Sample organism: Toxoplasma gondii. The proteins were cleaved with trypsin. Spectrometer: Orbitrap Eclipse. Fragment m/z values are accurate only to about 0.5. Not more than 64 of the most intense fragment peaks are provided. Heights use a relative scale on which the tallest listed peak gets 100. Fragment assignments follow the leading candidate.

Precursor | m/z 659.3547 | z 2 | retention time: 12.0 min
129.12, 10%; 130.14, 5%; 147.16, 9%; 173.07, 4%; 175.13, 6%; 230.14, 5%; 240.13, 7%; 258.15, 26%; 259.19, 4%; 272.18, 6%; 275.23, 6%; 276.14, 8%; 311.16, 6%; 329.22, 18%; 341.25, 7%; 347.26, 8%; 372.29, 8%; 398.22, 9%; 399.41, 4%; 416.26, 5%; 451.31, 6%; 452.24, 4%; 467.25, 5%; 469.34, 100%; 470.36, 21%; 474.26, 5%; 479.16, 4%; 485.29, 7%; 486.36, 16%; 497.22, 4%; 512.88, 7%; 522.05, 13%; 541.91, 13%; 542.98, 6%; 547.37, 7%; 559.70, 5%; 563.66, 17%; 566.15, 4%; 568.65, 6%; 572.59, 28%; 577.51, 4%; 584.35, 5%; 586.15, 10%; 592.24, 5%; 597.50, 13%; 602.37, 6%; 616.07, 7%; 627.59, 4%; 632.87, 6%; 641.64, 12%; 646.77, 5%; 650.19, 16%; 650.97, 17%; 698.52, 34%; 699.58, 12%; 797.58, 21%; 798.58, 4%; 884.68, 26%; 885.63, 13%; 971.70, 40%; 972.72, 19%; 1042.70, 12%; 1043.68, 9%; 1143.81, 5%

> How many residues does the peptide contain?
It has 13 residues.

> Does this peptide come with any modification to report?
Negative.

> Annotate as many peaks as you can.
275.23  y(2) +QK
372.29  y(3) +P
469.34  y(4) +P
597.50  y(5) +K
698.52  y(6) +T
797.58  y(7) +V
884.68  y(8) +S
971.70  y(9) +S
486.36  y(9)++
1042.70  y(10) +A
522.05  y(10)++
1143.81  y(11) +T
572.59  y(11)++
616.07  y(12)++ +S
175.13  b(2) +SS
276.14  b(3) +T
347.26  b(4) +A
1043.68  b(11)
129.12  y(1)-H2O
451.31  y(4)-H2O
329.22  b(4)-H2O
416.26  b(5)-H2O
602.37  b(7)-H2O
147.16  y(1) or a(2)
258.15  b(3)-H2O or y(2)-NH3
470.36  y(4) iso1
699.58  y(6) iso1
798.58  y(7) iso1
885.63  y(8) iso1
972.72  y(9) iso1

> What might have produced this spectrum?
  SSTASSVTKPPQK 0.99